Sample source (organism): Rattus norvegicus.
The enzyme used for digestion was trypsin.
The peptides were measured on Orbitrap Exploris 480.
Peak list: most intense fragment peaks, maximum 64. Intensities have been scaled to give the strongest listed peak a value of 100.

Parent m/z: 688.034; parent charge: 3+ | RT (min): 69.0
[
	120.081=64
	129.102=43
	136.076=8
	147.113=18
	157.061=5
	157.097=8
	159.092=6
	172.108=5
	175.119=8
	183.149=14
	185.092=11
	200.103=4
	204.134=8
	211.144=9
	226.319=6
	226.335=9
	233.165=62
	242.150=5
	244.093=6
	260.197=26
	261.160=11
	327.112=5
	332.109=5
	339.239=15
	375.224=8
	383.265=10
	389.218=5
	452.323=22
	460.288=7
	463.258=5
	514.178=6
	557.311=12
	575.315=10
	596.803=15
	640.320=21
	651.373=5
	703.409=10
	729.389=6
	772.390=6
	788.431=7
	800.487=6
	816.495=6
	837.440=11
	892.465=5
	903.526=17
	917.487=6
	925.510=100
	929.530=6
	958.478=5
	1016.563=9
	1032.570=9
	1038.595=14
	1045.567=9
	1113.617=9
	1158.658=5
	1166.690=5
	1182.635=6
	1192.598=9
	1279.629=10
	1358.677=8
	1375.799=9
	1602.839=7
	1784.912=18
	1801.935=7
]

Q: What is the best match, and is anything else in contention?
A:
1) FIQASEDLLKEHYIDLK [99%]

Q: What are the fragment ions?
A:
  120.081 imm F
  129.102 y1-H2O
  136.076 imm Y
  147.113 y1
  233.165 a2
  260.197 y2
  261.160 b2
  332.109 int SED
  375.224 y3
  389.218 b3
  651.373 y5
  788.431 y6
  837.440 y14^2
  892.465 y15-H2O^2
  1045.567 y8
  1158.658 y9
  1602.839 y13
  1801.935 y15

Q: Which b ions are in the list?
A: b2 and b3.

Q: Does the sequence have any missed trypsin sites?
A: The count is 1, after K10.

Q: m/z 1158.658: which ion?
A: m/z 1158.658 corresponds to y9, i.e. the last 9 residues (LKEHYIDLK), charge 1+.